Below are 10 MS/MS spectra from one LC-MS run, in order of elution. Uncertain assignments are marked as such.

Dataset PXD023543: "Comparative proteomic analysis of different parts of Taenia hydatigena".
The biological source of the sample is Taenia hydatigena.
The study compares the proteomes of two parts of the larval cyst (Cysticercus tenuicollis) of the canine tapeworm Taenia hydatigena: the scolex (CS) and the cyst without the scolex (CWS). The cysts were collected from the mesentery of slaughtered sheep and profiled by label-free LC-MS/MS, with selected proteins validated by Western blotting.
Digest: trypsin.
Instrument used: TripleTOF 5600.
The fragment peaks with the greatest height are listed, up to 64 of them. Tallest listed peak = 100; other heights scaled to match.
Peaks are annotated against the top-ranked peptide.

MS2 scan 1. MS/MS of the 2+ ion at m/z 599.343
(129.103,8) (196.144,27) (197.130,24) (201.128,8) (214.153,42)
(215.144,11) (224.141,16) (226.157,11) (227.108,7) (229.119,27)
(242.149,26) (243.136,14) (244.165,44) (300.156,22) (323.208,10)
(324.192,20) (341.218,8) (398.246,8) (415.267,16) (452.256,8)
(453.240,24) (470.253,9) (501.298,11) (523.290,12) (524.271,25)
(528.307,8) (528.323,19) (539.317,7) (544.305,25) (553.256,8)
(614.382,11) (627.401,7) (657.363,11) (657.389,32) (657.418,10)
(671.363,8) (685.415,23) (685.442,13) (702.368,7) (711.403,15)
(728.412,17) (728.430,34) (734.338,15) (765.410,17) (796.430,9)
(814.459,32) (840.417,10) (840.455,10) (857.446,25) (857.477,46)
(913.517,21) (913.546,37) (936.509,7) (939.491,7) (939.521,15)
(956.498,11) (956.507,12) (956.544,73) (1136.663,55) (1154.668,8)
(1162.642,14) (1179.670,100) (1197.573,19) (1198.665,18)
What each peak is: {"956.544": "y8", "857.477": "b7", "244.165": "y2", "214.153": "a2", "242.149": "b2", "453.240": "y4-NH3", "324.192": "b3-NH3", "728.412": "b6", "224.141": "b2-H2O", "711.403": "b6-NH3", "323.208": "b3-H2O", "470.253": "y4", "129.103": "y1-H2O", "452.256": "y4-H2O", "341.218": "b3", "939.491": "y8-NH3", "936.509": "b8-H2O"}
Proposed peptide: LQVHHIEPPK
Chance of being right: 0.25
Could also be: something else, probability 0.75

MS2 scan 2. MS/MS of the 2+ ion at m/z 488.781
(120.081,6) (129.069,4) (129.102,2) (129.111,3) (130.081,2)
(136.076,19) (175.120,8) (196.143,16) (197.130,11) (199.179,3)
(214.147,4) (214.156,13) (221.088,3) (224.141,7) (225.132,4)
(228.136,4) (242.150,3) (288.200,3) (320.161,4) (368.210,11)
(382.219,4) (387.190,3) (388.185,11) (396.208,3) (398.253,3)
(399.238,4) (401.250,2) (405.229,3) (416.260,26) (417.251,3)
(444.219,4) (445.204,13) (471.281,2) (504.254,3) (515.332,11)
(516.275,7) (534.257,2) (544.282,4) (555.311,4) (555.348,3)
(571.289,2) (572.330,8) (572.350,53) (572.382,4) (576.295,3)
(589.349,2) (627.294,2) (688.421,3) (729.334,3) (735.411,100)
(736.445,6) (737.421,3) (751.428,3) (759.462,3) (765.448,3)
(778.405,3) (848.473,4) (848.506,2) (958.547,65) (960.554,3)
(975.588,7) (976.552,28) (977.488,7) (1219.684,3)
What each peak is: {"735.411": "y6", "572.350": "y5", "976.552": "p", "416.260": "y3", "136.076": "Y immonium", "445.204": "b4-NH3", "214.156": "a2", "368.210": "y6++", "388.185": "b3-NH3", "515.332": "y4", "175.120": "y1", "224.141": "b2-H2O", "444.219": "b4-H2O", "228.136": "VQ internal", "399.238": "y3-NH3", "544.282": "b5-NH3", "320.161": "YGV internal", "288.200": "y2", "242.150": "b2", "398.253": "y3-H2O", "848.506": "y7"}
Proposed peptide: QIYGVQLR
Chance of being right: 0.99
Explained intensity: 59%
Cleavages seen: 7 of 7

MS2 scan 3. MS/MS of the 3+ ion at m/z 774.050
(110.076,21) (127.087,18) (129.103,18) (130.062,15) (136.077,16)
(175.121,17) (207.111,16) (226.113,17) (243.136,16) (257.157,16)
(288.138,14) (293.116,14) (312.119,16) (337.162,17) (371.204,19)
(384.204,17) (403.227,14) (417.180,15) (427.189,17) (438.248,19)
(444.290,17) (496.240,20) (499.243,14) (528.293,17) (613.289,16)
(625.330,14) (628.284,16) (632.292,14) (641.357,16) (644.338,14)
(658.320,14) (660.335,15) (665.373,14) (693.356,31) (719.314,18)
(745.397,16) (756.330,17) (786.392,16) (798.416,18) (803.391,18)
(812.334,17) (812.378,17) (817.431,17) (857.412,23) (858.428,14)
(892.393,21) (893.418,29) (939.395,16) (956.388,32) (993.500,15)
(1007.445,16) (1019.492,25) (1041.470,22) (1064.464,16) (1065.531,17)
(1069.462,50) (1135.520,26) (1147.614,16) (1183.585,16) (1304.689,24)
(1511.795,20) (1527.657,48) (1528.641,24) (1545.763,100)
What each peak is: -
Proposed peptide: none found

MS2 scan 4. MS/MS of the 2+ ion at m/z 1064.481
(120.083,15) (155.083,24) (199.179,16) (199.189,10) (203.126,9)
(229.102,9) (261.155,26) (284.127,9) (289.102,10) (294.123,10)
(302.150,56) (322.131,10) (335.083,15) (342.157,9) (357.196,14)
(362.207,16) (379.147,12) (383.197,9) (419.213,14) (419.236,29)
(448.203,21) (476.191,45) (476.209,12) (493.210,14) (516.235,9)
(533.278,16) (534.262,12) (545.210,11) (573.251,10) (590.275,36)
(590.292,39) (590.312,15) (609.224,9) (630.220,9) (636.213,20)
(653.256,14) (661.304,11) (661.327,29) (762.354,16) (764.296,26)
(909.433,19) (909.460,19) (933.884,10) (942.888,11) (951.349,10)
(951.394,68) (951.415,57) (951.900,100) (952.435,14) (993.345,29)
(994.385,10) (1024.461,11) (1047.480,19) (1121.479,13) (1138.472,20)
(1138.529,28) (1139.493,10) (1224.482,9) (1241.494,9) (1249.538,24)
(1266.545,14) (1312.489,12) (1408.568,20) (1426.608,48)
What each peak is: -
Proposed peptide: unassigned

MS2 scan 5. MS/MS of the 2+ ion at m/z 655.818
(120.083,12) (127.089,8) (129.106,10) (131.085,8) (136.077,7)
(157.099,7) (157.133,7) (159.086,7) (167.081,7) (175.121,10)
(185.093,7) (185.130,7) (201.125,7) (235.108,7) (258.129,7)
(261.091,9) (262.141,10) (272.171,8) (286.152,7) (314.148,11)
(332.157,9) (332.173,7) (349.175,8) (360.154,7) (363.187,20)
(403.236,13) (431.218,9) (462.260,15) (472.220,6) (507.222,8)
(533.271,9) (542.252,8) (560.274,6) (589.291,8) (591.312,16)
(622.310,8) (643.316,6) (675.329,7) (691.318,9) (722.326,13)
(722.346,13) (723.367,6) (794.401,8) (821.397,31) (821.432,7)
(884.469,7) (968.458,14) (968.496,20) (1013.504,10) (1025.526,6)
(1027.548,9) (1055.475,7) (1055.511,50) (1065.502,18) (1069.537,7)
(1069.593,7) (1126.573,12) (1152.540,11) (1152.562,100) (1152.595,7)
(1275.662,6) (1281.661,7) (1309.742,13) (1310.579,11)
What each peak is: {"1152.562": "y10", "1055.511": "y9", "821.397": "y7", "363.187": "y3", "462.260": "y4", "968.458": "y8", "722.346": "y6", "120.083": "F immonium", "262.141": "y2", "691.318": "PSFVME internal", "589.291": "b6", "472.220": "b5-H2O"}
Proposed peptide: SAPSFVMEVTDK
Chance of being right: 0.98
Explained intensity: 39%
Cleavages seen: 8 of 11

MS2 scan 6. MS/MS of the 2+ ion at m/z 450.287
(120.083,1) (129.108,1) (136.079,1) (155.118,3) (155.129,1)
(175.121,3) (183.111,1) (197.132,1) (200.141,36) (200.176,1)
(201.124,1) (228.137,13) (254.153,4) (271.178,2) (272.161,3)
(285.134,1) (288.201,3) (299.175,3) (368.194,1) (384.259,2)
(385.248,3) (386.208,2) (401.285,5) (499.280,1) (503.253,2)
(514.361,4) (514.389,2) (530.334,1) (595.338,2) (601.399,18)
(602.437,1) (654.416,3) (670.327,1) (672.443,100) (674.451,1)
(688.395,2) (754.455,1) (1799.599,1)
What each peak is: {"672.443": "y6", "200.141": "a2", "228.137": "b2", "401.285": "y3", "254.153": "ISA-H2O internal", "272.161": "ISA internal", "288.201": "y2", "175.121": "y1", "385.248": "ISAI internal", "271.178": "y2-NH3", "595.338": "b6-NH3", "384.259": "y3-NH3", "386.208": "b4", "201.124": "IS internal", "368.194": "b4-H2O", "499.280": "b5"}
Proposed peptide: NISAILIR
Chance of being right: 0.70
Could also be: NIASILIR, probability 0.10; something else, probability 0.20
The peaks leave doubt about the order of one residue pair.

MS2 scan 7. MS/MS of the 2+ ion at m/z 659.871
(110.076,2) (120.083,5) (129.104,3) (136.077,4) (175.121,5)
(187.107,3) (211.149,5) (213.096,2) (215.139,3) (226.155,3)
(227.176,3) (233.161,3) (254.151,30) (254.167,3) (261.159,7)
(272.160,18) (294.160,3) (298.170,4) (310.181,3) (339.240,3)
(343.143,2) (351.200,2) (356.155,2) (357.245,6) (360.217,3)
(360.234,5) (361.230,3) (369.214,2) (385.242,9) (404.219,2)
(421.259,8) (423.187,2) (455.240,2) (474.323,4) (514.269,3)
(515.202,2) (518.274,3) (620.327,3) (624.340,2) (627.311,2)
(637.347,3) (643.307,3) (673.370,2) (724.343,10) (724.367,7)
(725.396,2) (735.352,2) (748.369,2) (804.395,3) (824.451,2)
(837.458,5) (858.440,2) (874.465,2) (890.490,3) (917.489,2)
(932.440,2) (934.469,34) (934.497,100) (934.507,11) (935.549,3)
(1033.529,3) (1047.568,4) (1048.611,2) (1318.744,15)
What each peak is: {"934.497": "y8", "254.151": "b3-H2O", "272.160": "b3", "1318.744": "p", "385.242": "b4", "421.259": "y3", "724.367": "y6", "120.083": "F immonium", "837.458": "y7", "175.121": "y1", "1047.568": "y9", "215.139": "TL internal", "518.274": "y4-H2O", "227.176": "LI internal", "917.489": "y8-NH3"}
Proposed peptide: GTLIPISTDFVR
Chance of being right: 0.90
Explained intensity: 54%
Cleavages seen: 6 of 11

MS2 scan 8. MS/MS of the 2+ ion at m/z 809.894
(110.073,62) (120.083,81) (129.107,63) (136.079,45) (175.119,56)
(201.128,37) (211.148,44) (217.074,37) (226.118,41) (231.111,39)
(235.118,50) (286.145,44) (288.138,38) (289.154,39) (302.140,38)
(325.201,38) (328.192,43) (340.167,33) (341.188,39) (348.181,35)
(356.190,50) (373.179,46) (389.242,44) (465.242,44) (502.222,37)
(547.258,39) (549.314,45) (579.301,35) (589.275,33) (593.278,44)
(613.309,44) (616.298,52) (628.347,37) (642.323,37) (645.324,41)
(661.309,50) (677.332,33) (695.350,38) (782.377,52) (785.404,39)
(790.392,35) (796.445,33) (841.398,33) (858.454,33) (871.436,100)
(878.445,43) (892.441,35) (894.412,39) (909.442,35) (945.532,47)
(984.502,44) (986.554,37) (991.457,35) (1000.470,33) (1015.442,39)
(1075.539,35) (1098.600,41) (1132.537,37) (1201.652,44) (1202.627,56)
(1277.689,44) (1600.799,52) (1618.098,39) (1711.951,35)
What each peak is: -
Proposed peptide: not identified

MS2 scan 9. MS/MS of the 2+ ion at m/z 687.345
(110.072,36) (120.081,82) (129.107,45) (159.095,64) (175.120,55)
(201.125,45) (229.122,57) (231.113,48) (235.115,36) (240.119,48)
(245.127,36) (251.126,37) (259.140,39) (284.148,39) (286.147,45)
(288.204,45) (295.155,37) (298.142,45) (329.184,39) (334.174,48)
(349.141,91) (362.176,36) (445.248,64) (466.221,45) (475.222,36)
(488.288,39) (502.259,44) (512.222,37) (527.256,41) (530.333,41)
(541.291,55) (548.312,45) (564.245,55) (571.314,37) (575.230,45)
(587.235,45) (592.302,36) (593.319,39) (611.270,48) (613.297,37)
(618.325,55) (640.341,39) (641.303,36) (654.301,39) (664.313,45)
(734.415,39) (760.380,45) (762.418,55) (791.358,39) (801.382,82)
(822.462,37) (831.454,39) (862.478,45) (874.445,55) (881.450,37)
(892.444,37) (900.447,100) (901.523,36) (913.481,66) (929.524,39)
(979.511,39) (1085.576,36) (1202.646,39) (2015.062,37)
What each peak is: -
Proposed peptide: no reliable match

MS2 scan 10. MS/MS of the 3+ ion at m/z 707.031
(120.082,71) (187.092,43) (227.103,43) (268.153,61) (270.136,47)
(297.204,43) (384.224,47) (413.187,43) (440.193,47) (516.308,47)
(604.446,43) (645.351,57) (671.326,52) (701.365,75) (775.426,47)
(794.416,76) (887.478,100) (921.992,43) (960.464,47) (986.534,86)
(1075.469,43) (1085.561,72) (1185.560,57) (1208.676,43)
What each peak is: -
Proposed peptide: no reliable match